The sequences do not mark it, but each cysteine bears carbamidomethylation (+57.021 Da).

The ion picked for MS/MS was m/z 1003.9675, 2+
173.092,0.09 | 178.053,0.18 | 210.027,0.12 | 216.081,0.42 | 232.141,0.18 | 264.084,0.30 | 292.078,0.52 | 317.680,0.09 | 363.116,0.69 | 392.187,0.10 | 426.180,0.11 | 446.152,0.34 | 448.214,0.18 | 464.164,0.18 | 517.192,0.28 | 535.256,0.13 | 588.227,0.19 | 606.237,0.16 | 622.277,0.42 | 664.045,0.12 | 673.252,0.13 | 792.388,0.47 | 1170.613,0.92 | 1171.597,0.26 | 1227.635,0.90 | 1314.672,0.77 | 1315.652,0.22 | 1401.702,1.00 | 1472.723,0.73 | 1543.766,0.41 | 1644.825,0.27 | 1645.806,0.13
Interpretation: CMATAASSGPAPIGLSSSEGR - near certain, 99%
Modifications: only the fixed ones
Chemical formula: C80H135N25O31S2
Calculated mass: 2005.9197 Da
Explained intensity: 83%
Bond coverage: 13 of 20
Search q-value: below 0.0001
From protein: Uncharacterized protein (LtaPh_2409400, A0A640KIQ3)
Position in protein: 240-260
Assigned peaks:
y_2: 232.141
y_4: 448.214
y_5: 535.256
y_6: 622.277
y_8: 792.388
y_12: 1170.613
y_13: 1227.635
y_14: 1314.672
y_15: 1401.702
y_16: 1472.723
y_17: 1543.766
y_18: 1644.825
b_2: 292.078
b_3: 363.116
b_4: 464.164
b_6: 606.237
b_4-H2O: 446.152
b_5-H2O: 517.192
b_6-H2O: 588.227
a_2: 264.084
int. AT: 173.092

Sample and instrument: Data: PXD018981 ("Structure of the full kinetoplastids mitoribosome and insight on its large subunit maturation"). Species in the dataset: Leishmania tarentolae and Trypanosoma cruzi cruzi. The protein sample was treated with trypsin for digestion. Spectra from Q Exactive.